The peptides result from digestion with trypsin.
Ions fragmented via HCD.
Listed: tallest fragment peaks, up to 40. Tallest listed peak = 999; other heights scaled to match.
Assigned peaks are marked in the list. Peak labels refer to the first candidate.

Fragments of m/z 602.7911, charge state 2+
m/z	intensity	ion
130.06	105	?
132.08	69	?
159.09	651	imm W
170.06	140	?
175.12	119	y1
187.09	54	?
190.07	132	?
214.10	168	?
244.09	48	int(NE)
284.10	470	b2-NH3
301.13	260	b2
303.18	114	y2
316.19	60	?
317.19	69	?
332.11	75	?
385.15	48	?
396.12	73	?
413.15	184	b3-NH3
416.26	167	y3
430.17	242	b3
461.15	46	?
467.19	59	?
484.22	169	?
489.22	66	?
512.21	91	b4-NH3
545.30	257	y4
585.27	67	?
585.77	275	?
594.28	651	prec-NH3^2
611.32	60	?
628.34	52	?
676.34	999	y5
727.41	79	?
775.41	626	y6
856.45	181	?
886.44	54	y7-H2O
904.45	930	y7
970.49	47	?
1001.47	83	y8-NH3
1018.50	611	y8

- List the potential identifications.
  WNEVMELQR, 99%

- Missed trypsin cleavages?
  There are none.

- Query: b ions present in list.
  b2 and b3.

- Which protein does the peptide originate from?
  BY PROTMAP: gi|472581227|gb|EMS18971.1| oxysterol binding protein [Rhodosporidium toruloides NP11] gi|647399977|emb|CDR45006.1| RHTO0S10e04104g1_1 [Rhodosporidium toruloides] (FGENESH: predicted gene_6.235, A0A0K3CFV4, Rhodotorula toruloides), residues 301 to 309; number of other genes with the same peptide: 1.